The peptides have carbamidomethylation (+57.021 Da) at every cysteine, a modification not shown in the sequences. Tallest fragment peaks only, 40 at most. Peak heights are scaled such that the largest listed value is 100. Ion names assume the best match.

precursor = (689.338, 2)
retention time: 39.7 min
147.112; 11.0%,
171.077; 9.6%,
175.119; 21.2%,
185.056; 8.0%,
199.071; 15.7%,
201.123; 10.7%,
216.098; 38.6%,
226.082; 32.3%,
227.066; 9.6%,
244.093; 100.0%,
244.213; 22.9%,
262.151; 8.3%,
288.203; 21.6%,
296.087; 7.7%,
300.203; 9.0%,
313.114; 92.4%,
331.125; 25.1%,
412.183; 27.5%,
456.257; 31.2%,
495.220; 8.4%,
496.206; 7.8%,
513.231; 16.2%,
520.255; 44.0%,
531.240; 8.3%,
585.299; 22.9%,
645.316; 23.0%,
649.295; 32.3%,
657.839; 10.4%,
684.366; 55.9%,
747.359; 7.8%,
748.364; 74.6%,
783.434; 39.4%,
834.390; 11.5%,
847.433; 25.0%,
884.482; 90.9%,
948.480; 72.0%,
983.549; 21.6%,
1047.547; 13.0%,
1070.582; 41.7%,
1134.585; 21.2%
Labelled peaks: b(2) (244.09) | b(3)-H2O (313.11) | y(8)-CH4SO (884.48) | y(6) (748.36) | y(8) (948.48) | y(6)-CH4SO (684.37) | y(4) (520.26) | y(10)-CH4SO (1070.58) | y(7)-CH4SO (783.43) | a(2) (216.10) | y(5) (649.30) | b(2)-H2O (226.08) | y(4)-CH4SO (456.26) | b(4)-H2O (412.18) | b(3) (331.13) | y(7) (847.43) | y(5)-CH4SO (585.30) | y(9)-CH4SO (983.55) | y(1) (175.12) | y(10) (1134.59) | b(5)-H2O (513.23) | y(9) (1047.55) | int(VT) (201.12) | b(2)-NH3 (227.07) | b(5) (531.24)
Proposed peptide: NESVTVVEPTM(ox)R
Confidence: 0.99
Modifications: oxidation on M11 | Monoisotopic mass: 1376.6606 Da | Bond coverage: 8 of 11 | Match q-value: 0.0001 | Source protein: HEAT repeat domain containing protein (EHI_069480, C4LWN6) | Residues: 329-340 | Precursor neutral mass: 1376.661 Da

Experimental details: Sampled organism(s): Entamoeba histolytica HM-1:IMSS. Recorded for this sample: strain: HM-1:IMSS; material: trophozoites; genotype: empty vector (pEhEx-HA mock); treatment: DSP crosslinking; medium: BIS medium; extract: anti-HA co-immunoprecipitation eluate. Digest: trypsin. The instrument was Orbitrap Fusion Lumos.